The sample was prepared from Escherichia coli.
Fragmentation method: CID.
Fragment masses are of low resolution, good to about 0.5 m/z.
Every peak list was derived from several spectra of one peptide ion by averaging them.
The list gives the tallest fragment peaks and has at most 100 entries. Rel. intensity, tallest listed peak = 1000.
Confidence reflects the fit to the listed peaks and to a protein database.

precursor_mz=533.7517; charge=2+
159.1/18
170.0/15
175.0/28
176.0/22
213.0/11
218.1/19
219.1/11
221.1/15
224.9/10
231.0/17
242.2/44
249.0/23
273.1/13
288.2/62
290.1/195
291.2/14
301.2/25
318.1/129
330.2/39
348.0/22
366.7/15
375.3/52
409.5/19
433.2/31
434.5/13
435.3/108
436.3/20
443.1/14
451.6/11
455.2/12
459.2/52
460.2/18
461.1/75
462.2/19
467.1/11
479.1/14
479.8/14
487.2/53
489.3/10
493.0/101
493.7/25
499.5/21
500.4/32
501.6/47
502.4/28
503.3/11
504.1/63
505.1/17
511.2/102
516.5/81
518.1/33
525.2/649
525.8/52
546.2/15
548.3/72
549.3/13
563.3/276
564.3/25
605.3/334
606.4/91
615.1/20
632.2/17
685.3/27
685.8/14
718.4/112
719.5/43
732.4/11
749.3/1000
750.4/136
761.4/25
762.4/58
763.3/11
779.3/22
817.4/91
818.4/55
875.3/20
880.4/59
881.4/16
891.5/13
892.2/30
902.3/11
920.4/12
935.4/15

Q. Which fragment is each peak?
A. y1 = 175.0, y2 = 288.2, y3 = 435.3, y4 = 563.3, y5 = 749.3, y5 2+ = 375.3, y6 = 880.4, b2 = 318.1, b3 = 504.1, b5 = 779.3, b5-H2O = 761.4, a2 = 290.1, p-H2O 2+ = 525.2, y3 isotope = 436.3, b3 isotope = 505.1, y4 isotope = 564.3, y5 isotope = 750.4, y6 isotope = 881.4

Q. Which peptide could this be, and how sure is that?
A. WMWQM[+15.9949]LR
Certainty: very strong

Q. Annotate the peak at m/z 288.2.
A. It is y2 at m/z 288.2: the last 2 residues (LR), charge 1+.